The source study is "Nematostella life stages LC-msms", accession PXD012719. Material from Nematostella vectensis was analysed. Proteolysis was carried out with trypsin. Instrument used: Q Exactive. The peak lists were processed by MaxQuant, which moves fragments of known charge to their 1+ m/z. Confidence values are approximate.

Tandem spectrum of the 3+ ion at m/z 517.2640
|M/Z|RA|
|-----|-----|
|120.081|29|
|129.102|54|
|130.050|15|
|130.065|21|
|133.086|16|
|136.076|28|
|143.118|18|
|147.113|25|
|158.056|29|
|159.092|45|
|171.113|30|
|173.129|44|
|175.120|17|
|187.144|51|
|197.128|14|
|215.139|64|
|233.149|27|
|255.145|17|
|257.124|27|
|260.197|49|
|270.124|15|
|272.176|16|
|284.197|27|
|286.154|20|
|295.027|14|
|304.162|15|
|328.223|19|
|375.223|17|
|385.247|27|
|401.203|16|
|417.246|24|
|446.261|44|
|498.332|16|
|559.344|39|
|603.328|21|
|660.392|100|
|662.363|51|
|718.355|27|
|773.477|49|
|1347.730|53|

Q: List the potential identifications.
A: MDTTGDGVITIADLK
Estimated confidence: 0.99

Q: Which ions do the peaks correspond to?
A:
* 129.102 = y1-H2O
* 147.113 = y1
* 260.197 = y2
* 328.223 = int. ITI
* 375.223 = y3
* 401.203 = int. TIAD
* 446.261 = y4
* 559.344 = y5
* 660.392 = y6
* 773.477 = y7

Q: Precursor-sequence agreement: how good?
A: The theoretical value, m/z 517.2641, yields a relative error of -0.2 ppm.

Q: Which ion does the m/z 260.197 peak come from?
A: mz=260.197; ion=y2; description=the last 2 residues (LK), charge 1+

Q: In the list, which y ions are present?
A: y1, y2, y3, y4, y5, y6 and y7.